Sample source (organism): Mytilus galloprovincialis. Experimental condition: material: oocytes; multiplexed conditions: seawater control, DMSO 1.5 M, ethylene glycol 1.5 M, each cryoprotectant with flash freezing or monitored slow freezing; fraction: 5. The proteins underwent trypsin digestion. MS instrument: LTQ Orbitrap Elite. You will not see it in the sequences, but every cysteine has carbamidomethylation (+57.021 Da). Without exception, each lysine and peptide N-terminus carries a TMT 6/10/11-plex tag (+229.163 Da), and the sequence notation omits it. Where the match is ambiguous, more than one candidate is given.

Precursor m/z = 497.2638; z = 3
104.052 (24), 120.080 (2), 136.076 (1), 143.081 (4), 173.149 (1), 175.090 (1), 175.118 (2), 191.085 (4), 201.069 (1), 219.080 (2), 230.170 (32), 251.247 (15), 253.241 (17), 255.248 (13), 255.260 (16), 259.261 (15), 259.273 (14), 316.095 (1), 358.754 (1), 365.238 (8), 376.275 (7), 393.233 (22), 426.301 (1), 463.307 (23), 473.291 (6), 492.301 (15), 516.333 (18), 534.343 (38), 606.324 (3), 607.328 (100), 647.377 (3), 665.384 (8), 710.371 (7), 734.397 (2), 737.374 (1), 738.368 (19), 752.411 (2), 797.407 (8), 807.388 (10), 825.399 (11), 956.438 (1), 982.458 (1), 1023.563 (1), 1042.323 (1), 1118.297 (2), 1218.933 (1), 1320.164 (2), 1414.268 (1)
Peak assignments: 104.052 imm. M, 136.076 imm. Y, 191.085 int MS-CO, 201.069 int MS-H2O, 219.080 int MS, 230.170 whole tag, 365.238 a(1)+, 376.275 y(1)+, 393.233 b(1)+, 463.307 y(2)+, 492.301 b(2)+, 516.333 y(3)-H2O+, 534.343 y(3)+, 607.328 b(3)+, 647.377 y(4)-H2O+, 665.384 y(4)+, 710.371 a(4)+, 738.368 b(4)+, 752.411 y(5)+, 797.407 a(5)+, 807.388 b(5)-H2O+, 825.399 b(5)+, 956.438 b(6)+
Best hit: YVDMSMASK
Estimated confidence: 99%
Other possibilities: nothing close
Molecular formula: C59[13C]8H110N12[15N]2O19S2 | Monoisotopic mass: 1488.7722 Da | Precursor mass error: -1.8 ppm | Share of listed intensity explained: 74% | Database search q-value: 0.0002 | Protein: Oligomycin sensitivity conferral protein (MGAL_10B052237, A0A8B6F8A8) | Location: 189-197 | Organism: Mytilus galloprovincialis | Measured neutral mass: 1488.770 Da